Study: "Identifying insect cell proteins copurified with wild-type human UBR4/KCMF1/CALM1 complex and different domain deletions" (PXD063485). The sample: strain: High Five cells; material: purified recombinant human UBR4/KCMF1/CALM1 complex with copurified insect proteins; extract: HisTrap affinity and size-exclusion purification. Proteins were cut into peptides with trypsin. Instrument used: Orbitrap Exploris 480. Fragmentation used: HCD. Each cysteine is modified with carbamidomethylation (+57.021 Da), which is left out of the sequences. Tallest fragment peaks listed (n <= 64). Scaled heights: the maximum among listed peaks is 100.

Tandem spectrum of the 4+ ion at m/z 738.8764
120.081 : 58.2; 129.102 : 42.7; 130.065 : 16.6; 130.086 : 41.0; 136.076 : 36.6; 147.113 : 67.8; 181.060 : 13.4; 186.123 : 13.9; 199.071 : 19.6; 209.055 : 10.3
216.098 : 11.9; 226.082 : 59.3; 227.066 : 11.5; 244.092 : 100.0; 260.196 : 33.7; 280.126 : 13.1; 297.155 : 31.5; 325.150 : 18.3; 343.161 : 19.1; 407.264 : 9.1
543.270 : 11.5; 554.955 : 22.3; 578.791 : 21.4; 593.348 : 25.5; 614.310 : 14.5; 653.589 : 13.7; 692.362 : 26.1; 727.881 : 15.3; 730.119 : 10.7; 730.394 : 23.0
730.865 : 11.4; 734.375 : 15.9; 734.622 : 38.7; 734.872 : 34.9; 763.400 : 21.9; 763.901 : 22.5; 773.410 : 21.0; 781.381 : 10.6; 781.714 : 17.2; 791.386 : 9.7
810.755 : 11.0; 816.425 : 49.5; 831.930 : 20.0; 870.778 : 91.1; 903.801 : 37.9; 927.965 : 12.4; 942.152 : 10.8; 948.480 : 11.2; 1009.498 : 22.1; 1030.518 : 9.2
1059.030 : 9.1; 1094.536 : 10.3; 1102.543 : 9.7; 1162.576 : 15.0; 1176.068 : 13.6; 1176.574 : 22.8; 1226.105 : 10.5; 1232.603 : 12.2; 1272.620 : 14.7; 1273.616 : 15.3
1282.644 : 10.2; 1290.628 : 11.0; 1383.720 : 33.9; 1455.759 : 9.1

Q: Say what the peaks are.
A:
y(1) +K	147.113
y(2) +L	260.196
y(3) +F	407.264
y(4) +W	593.348
y(10)	1383.720
y(10)++	692.362
y(11)++ +A	727.881
y(12)++ +A	763.400
y(13)++ +H	831.930
y(13)+++	554.955
y(18)+++	730.394
y(19)+++ +E	773.410
y(20)+++ +E	816.425
y(21)+++ +Y	870.778
y(22)+++ +V	903.801
b(2) +EN	244.092
b(3) +V	343.161
b(11)	1290.628
b(21)++	1273.616
y(1)-H2O	129.102
y(1)-NH3	130.086
b(2)-H2O	226.082
b(2)-NH3	227.066
b(3)-H2O	325.150
b(11)-H2O	1272.620
a(2)	216.098
prec-H2O++++	734.375
prec-NH3++++	734.622
int APQ	297.155
int PQFRFD	791.386
imm. F	120.081
imm. Y	136.076
prec-NH3++++ iso1	734.872
y(12)++ iso1	763.901

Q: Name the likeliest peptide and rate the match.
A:
#1 ENVYEELRASVHAAPQFRFDWFLK (confidence 99%)

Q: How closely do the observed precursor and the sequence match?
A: Error +1.6 ppm vs. calculated m/z 738.8752.

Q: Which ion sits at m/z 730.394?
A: m/z 730.394 represents y(18)+++, namely the last 18 residues (LRASVHAAPQFRFDWFLK), charge 3+.

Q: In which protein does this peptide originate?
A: Chromatin-remodeling complex ATPase chain Iswi isoform X1 (LOC113508326, A0A7E5X3T9), residues 927 to 950.